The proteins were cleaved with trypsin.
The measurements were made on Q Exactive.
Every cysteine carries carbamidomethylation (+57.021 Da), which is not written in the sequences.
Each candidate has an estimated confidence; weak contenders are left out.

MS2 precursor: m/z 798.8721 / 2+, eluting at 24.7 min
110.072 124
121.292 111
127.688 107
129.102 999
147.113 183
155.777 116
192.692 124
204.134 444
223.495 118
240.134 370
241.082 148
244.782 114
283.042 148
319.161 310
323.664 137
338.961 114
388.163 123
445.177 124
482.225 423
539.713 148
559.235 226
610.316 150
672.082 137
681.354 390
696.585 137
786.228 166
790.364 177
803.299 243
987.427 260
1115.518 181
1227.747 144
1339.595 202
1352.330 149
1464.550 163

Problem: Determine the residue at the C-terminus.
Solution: Lysine [K].

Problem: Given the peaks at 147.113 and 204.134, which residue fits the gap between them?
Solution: Spacing 57.021 -> glycine (G), residue mass 57.021.

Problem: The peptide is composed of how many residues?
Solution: Residue count: 14.

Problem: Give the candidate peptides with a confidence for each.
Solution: KEDADEDIAKYDGK (near certain, 99%)

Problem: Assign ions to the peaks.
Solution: [(129.102, "y1-H2O"), (147.113, "y1"), (204.134, "y2"), (240.134, "b2-H2O"), (319.161, "y3"), (482.225, "y4"), (559.235, "b5"), (610.316, "y5"), (681.354, "y6"), (790.364, "precursor-NH3(2+)"), (803.299, "b7"), (987.427, "b9"), (1115.518, "b10"), (1339.595, "y12")]

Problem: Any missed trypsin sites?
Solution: Missed cleavage count: 2; located after K1 and K10.

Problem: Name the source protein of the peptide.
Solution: Calnexin (CANX, A0A671UDM8), residues 110 to 123.

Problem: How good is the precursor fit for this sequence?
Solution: Calculation gives m/z 798.8730, hence an error of -1.2 ppm.